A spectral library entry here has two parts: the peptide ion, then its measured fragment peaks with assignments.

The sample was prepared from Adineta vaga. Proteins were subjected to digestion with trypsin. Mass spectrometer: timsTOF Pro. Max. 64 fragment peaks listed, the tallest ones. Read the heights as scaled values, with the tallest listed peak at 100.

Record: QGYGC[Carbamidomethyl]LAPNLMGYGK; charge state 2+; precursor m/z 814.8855
243.144 <6>;
304.129 <7>;
325.190 <10> "int PNL";
332.125 <6> "b3-NH3";
340.160 <5>;
349.149 <19> "b3";
358.173 <32>;
365.220 <8>;
367.199 <6> "y3";
381.126 <5> "int YGC[Carbamidomethyl]";
389.148 <4> "b4-NH3";
406.175 <20> "b4";
407.172 <7>;
424.221 <15> "y4";
439.230 <6>;
455.229 <5>;
458.168 <15>;
522.190 <5>;
549.179 <21> "b5-NH3";
555.261 <21> "y5";
565.336 <9>;
566.203 <4> "b5";
568.312 <16>;
571.255 <25>;
622.269 <5>;
634.268 <5>;
636.373 <9>;
637.861 <22>;
651.286 <4>;
662.262 <19> "b6-NH3";
668.342 <13> "y6";
677.308 <6>;
679.294 <8> "b6";
686.862 <5>;
695.374 <16>;
722.335 <11> "y13++";
732.314 <11> "b7-H2O";
733.305 <17> "b7-NH3";
750.325 <21> "b7";
759.420 <5>;
759.924 <6>;
764.411 <7>;
797.370 <6>;
797.862 <7>;
799.411 <11>;
800.829 <4>;
805.876 <38> "p-H2O++";
806.376 <47> "p-NH3++";
807.432 <8>;
807.931 <29>;
817.413 <7>;
836.491 <5>;
861.428 <6>;
879.441 <100> "y8";
910.476 <5>;
950.477 <40> "y9";
950.527 <9>;
1057.475 <5> "b10-NH3";
1063.559 <12> "y10";
1064.569 <24>;
1223.599 <5> "y11";
1274.709 <27>;
1280.620 <5> "y12";
1389.729 <8>
Confidence in the match: almost certain, 99%

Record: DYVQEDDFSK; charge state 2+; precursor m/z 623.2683
234.143 <3> "y2";
251.103 <59> "a2";
279.099 <26> "b2";
280.098 <4>;
356.108 <3>;
357.176 <3> "int VQE";
358.176 <3>;
360.102 <4>;
378.168 <11> "b3";
381.215 <17> "y3";
390.219 <3>;
421.185 <4>;
425.684 <9> "y7-H2O++";
426.184 <9> "y7-H2O++ isotope";
435.194 <4>;
444.737 <3>;
470.154 <8>;
471.139 <14>;
484.224 <10> "y8++";
488.161 <3> "int QEDD";
496.243 <15> "y4";
499.762 <3>;
508.749 <4>;
549.760 <3>;
581.527 <3>;
589.227 <6>;
590.211 <4>;
594.211 <3>;
605.306 <7>;
605.759 <3>;
607.238 <4>;
611.267 <36> "y5";
613.754 <3>;
614.275 <3>;
614.767 <5>;
616.275 <7>;
618.201 <4>;
619.214 <5>;
635.230 <4>;
704.378 <4>;
705.251 <4>;
706.306 <4>;
722.299 <21> "y6-H2O";
733.336 <17>;
733.384 <4>;
740.312 <78> "y6";
791.369 <3>;
791.404 <5>;
832.407 <6>;
833.333 <4>;
834.336 <4>;
850.360 <22> "y7-H2O";
851.344 <71> "y7-NH3";
862.427 <3>;
868.337 <7>;
868.371 <100> "y7";
871.436 <4>;
888.458 <37>;
932.402 <4>;
933.456 <8>;
936.437 <3>;
967.436 <59> "y8";
1073.540 <3>;
1178.515 <6>
Confidence in the match: almost certain, 99%